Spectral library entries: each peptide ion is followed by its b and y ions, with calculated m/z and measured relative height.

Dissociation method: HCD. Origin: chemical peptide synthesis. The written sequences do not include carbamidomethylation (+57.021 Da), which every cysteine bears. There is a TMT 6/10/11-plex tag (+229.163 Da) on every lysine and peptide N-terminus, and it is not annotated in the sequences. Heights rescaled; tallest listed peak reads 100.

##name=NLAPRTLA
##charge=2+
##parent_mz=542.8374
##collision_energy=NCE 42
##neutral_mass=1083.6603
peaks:
mz = 203.139; height = 7.0; id = y2
mz = 344.213; height = 34.0; id = b1
mz = 371.235; height = 2.0; id = y7++
mz = 391.248; height = 25.0; id = b5++
mz = 441.772; height = 8.0; id = b6++
mz = 457.297; height = 49.0; id = b2
mz = 460.288; height = 2.0; id = y4
mz = 498.314; height = 6.0; id = b7++
mz = 528.334; height = 100.0; id = b3
mz = 557.341; height = 21.0; id = y5
mz = 625.387; height = 2.0; id = b4
mz = 628.378; height = 15.0; id = y6
mz = 741.462; height = 12.0; id = y7
mz = 882.536; height = 2.0; id = b6

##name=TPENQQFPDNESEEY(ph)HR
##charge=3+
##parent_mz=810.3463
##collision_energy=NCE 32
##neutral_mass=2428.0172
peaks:
mz = 175.119; height = 26.0; id = y1
mz = 312.178; height = 12.0; id = y2
mz = 331.218; height = 36.0; id = b1
mz = 450.666; height = 7.0; id = y6++
mz = 555.208; height = 16.0; id = y3
mz = 557.313; height = 62.0; id = b3
mz = 572.209; height = 13.0; id = y8++
mz = 629.722; height = 7.0; id = y9++
mz = 671.356; height = 43.0; id = b4
mz = 678.249; height = 93.0; id = y10++
mz = 684.250; height = 14.0; id = y4
mz = 751.783; height = 27.0; id = y11++
mz = 799.415; height = 50.0; id = b5
mz = 813.293; height = 9.0; id = y5
mz = 900.325; height = 38.0; id = y6
mz = 927.473; height = 81.0; id = b6
mz = 1074.542; height = 49.0; id = b7
mz = 1143.410; height = 19.0; id = y8
mz = 1258.437; height = 17.0; id = y9
mz = 1286.621; height = 3.0; id = b9
mz = 1355.490; height = 100.0; id = y10
mz = 1502.558; height = 11.0; id = y11

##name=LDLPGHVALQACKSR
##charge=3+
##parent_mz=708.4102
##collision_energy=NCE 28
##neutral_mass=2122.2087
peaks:
mz = 175.119; height = 27.3; id = y1
mz = 343.254; height = 30.3; id = b1
mz = 431.753; height = 95.5; id = b6++
mz = 458.281; height = 100.0; id = b2
mz = 481.287; height = 36.4; id = b7++
mz = 516.806; height = 47.0; id = b8++
mz = 546.313; height = 9.1; id = y7++
mz = 571.365; height = 47.0; id = b3
mz = 573.348; height = 15.1; id = b9++
mz = 581.832; height = 9.1; id = y8++
mz = 631.366; height = 16.7; id = y9++
mz = 637.377; height = 12.1; id = b10++
mz = 672.896; height = 6.1; id = b11++
mz = 725.440; height = 69.7; id = b5
mz = 776.933; height = 78.8; id = y12++
mz = 779.440; height = 12.1; id = y4
mz = 833.475; height = 63.6; id = y13++
mz = 850.477; height = 25.8; id = y5
mz = 862.498; height = 15.1; id = b6
mz = 890.988; height = 21.2; id = y14++
mz = 978.535; height = 28.8; id = y6
mz = 1032.604; height = 6.1; id = b8
mz = 1091.619; height = 30.3; id = y7
mz = 1162.656; height = 57.6; id = y8
mz = 1261.725; height = 33.3; id = y9
mz = 1398.784; height = 9.1; id = y10
mz = 1552.858; height = 7.6; id = y12

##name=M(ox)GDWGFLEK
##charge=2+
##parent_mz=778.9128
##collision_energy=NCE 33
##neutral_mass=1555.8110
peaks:
mz = 376.276; height = 81.0; id = y1
mz = 377.206; height = 22.0; id = b1
mz = 434.227; height = 5.0; id = b2
mz = 505.318; height = 33.0; id = y2
mz = 549.254; height = 66.0; id = b3
mz = 618.402; height = 26.0; id = y3
mz = 735.333; height = 9.0; id = b4
mz = 765.471; height = 15.0; id = y4
mz = 792.355; height = 4.0; id = b5
mz = 822.492; height = 38.0; id = y5
mz = 939.423; height = 7.0; id = b6
mz = 1008.572; height = 100.0; id = y6
mz = 1052.507; height = 4.0; id = b7
mz = 1123.599; height = 4.0; id = y7
mz = 1180.620; height = 25.0; id = y8